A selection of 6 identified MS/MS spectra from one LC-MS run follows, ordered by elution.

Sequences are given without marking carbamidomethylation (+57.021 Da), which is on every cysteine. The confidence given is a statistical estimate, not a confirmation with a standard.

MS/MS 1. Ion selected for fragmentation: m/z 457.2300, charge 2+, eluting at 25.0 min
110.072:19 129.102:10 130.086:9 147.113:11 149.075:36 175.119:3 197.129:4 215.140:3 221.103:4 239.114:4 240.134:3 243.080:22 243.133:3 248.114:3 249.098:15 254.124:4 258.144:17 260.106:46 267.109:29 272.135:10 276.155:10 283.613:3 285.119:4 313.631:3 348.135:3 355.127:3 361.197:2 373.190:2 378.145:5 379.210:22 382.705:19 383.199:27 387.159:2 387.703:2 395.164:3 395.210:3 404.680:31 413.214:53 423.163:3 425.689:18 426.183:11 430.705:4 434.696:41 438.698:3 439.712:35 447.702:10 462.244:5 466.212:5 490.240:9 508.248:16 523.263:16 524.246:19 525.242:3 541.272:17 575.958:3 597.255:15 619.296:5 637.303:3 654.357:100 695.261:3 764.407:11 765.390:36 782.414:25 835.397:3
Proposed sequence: MQLQHEK [0.99]
Ions assigned:
  654.36 y5
  413.21 y3
  260.11 b2
  765.39 y6-NH3
  267.11 internal-HE
  383.20 y6-NH3^2
  782.41 y6
  379.21 internal-LQH
  243.08 b2-NH3
  382.71 y6-H2O^2
  524.25 y4-NH3
  110.07 Imm-H
  541.27 y4
  258.14 y2-H2O
  508.25 internal-LQHE
  523.26 y4-H2O
  249.10 internal-HE-H2O
  764.41 y6-H2O
  147.11 y1
  276.16 y2
  129.10 y1-H2O
  130.09 y1-NH3
  239.11 internal-HE-CO
  395.16 internal-QHE
  373.19 b3

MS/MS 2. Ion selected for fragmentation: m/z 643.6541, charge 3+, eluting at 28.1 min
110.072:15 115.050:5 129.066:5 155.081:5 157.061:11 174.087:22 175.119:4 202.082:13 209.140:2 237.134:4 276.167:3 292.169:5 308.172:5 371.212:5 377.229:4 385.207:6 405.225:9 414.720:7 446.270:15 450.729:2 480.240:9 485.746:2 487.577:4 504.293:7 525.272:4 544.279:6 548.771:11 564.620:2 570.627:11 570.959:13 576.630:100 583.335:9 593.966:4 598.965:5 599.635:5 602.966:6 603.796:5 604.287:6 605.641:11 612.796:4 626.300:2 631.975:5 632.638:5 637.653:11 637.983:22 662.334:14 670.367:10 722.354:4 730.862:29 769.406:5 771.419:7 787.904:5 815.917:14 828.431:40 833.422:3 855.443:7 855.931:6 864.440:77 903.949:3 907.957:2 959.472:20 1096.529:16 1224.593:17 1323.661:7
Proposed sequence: NSPGLHVQHMGTSHGITR [0.99]
Ions assigned:
  576.63 y16^3
  864.44 y16^2
  828.43 y8
  730.86 y13^2
  637.98 parent-NH3^3
  174.09 a2
  959.47 y9
  1224.59 y11
  1096.53 y10
  110.07 Imm-H
  446.27 y4
  815.92 y15^2
  662.33 y12^2
  202.08 b2
  637.65 parent-H2O^3
  605.64 y17^3
  548.77 y10^2
  670.37 y6
  583.34 y5
  480.24 y9^2
  405.23 internal-PGLH
  771.42 y7
  1323.66 y12
  414.72 y8^2
  855.44 y16-H2O^2
  504.29 internal-PGLHV
  855.93 y16-NH3^2
  544.28 y15^3
  604.29 y11-NH3^2
  603.80 y11-H2O^2
  292.17 y5^2
  308.17 internal-GLH
  155.08 internal-PG
  237.13 internal-HV
  175.12 y1
  612.80 y11^2
  722.35 y13-NH3^2
  833.42 b8
  276.17 y2
  209.14 internal-HV-CO
  907.96 y17^2
  485.75 b9^2

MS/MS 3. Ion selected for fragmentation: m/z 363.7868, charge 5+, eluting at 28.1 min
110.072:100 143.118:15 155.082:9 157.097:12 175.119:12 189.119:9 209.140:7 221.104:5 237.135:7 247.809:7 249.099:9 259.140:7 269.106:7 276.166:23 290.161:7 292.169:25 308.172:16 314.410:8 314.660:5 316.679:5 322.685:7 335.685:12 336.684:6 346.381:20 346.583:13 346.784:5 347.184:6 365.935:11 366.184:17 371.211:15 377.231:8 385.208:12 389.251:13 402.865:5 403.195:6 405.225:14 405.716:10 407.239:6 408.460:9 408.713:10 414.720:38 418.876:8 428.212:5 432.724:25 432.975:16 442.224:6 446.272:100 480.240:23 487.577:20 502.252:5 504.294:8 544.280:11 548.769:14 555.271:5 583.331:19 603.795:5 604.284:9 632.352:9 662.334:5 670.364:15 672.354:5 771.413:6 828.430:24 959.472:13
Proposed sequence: SPGLHVQHMGTSHGITR [0.99]
Ions assigned:
  110.07 Imm-H
  446.27 y4
  414.72 y8^2
  292.17 y5^2
  828.43 y8
  276.17 y2
  480.24 y9^2
  346.38 y16^5
  487.58 y13^3
  583.33 y5
  366.18 y10^3
  308.17 internal-GLH
  670.36 y6
  405.23 internal-PGLH
  548.77 y10^2
  346.58 y16^5+i
  959.47 y9
  389.25 y3
  335.69 y6^2
  175.12 y1
  157.10 a2
  544.28 y15^3
  405.72 y8-H2O^2
  155.08 internal-PG
  632.35 internal-PGLHVQ
  604.28 y11-NH3^2
  504.29 internal-PGLHV
  269.11 internal-HM
  209.14 internal-HV-CO
  259.14 y2-NH3
  237.14 internal-HV
  771.41 y7
  407.24 internal-GLHV
  346.78 y16^5+2i
  603.80 y11-H2O^2
  502.25 internal-HVQH
  662.33 y12^2

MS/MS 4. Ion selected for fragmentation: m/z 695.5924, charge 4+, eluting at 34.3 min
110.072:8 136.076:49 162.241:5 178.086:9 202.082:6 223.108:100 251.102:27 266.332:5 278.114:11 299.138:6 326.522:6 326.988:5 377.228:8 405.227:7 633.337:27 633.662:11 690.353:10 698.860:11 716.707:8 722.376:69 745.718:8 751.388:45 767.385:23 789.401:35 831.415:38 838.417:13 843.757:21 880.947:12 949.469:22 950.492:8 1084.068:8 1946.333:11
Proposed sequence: SYYNSPGLHVQHMGTSHGITRPSPR [0.90]
Ions assigned:
  223.11 a2
  722.38 y20^3
  136.08 Imm-Y
  751.39 y21^3
  831.42 y15^2
  789.40 y22^3
  251.10 b2
  633.34 y12^2
  767.39 y14^2
  949.47 y17^2
  843.76 y23^3
  880.95 y16^2
  278.11 internal-YN
  698.86 y13^2
  690.35 y13-NH3^2
  110.07 Imm-H
  202.08 internal-NS

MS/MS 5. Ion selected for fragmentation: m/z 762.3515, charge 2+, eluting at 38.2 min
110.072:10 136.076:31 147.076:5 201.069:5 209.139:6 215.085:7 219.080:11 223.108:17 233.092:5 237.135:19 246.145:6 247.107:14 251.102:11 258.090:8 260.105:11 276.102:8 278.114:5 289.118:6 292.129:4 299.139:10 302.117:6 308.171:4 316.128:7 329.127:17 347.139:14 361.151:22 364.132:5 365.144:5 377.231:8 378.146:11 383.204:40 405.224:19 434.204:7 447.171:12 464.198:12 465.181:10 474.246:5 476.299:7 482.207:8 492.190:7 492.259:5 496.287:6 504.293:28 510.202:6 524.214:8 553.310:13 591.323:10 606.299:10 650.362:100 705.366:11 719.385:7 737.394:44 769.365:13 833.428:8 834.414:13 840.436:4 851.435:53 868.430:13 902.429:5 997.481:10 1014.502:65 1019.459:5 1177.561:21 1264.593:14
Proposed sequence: AGMSYYNSPGLHVQ [0.99]
Ions assigned:
  650.36 y6
  1014.50 y9
  851.44 y8
  737.39 y7
  383.20 y3
  136.08 Imm-Y
  504.29 internal-PGLHV
  1177.56 y10
  405.22 internal-PGLH
  237.14 internal-HV
  329.13 b4-H2O
  223.11 internal-SY-CO
  1264.59 y11
  347.14 b4
  834.41 y8-NH3
  553.31 y5
  251.10 internal-SY
  219.08 internal-MS
  260.11 b3
  110.07 Imm-H
  997.48 y9-NH3
  276.10 internal-GMS
  258.09 internal-GMS-H2O
  833.43 y8-H2O
  482.21 a5
  492.19 b5-H2O
  719.39 y7-H2O
  209.14 internal-HV-CO
  496.29 y4
  510.20 b5
  246.15 y2
  278.11 internal-YN
  147.08 y1
  201.07 internal-MS-H2O
  365.14 internal-YNS
  233.09 internal-SY-H2O
  308.17 internal-GLH

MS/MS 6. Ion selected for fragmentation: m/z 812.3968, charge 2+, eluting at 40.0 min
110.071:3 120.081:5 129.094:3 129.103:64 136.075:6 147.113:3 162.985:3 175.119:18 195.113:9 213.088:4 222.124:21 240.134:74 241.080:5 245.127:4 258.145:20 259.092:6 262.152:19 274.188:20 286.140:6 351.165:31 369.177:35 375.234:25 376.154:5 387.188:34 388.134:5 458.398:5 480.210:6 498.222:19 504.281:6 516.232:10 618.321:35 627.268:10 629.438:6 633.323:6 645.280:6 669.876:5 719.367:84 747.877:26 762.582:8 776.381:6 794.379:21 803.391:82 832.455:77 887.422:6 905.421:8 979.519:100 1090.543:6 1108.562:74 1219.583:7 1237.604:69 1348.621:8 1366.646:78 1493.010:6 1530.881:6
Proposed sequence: EKEEEFLTNELSR [0.99]
Ions assigned:
  979.52 y8
  719.37 y6
  803.39 parent-H2O^2
  1366.65 y11
  832.46 y7
  240.13 b2-H2O
  1108.56 y9
  1237.60 y10
  369.18 b3-H2O
  618.32 y5
  387.19 b3
  747.88 y12^2
  375.23 y3
  258.15 b2
  498.22 b4-H2O
  262.15 y2
  175.12 y1
  516.23 b4
  627.27 b5-H2O
  905.42 b7
  1219.58 y10-H2O
  1090.54 y9-H2O
  645.28 b5
  259.09 internal-EE
  887.42 b7-H2O
  504.28 y4
  120.08 Imm-F
  388.13 internal-EEE
  241.08 internal-EE-H2O
  245.13 y2-NH3

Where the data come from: The material is from Homo sapiens. The data were collected using HCD fragmentation.